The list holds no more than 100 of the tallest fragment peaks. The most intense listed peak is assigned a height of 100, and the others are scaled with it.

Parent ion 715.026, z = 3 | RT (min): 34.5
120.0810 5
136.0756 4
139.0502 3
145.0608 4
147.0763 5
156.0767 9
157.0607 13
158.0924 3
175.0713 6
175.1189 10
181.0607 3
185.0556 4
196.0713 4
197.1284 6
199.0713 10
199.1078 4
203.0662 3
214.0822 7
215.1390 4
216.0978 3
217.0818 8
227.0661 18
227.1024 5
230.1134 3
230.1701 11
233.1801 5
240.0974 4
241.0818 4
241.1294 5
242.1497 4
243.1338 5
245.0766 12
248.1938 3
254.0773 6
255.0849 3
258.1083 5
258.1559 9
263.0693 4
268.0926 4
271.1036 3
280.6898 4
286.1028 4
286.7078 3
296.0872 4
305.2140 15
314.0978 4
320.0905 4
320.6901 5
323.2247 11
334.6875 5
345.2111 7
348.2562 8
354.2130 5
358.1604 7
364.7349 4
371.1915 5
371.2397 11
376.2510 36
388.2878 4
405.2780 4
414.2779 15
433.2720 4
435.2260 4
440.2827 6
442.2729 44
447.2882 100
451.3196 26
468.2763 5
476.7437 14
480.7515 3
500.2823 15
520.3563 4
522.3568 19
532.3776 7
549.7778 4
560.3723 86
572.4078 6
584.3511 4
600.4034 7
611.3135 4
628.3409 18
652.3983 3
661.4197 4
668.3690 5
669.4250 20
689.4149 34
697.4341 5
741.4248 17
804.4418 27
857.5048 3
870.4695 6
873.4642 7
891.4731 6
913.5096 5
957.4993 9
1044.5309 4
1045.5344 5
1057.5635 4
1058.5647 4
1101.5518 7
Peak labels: 175.1189 = y1 +R, 376.2510 = b1 +[TMTpro]-A, 447.2882 = b2 +A, 560.3723 = b3 +L, 689.4149 = b4 +E, 804.4418 = b5 +D, 891.4731 = b6 +S, 158.0924 = y1-NH3, 258.1559 = y2-CH4SO, 371.2397 = y3-CH4SO, 500.2823 = y4-CH4SO, 628.3409 = y5-CH4SO, 741.4248 = y6-CH4SO, 870.4695 = y7-CH4SO, 957.4993 = y8-CH4SO, 1044.5309 = y9-CH4SO, 1101.5518 = y10-CH4SO, 873.4642 = b6-H2O, 348.2562 = a1, 532.3776 = a3, 661.4197 = a4, 358.1604 = int LED, 371.1915 = int ELQ, 305.2140 = intact tag, 1045.5344 = y9-CH4SO iso1
First choice: [TMTpro]-AALEDSSGSSELQEIM[Oxidation]R (prob. 90%)
Intensity explained: 48% | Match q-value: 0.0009 | Residues the ladder does not order: S7-M16

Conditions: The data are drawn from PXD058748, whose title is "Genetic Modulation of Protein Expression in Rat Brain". The sample is from Rattus norvegicus. Conditions of this sample: material: whole brain. Proteolytic enzyme: trypsin. Setup: Orbitrap Fusion, HCD.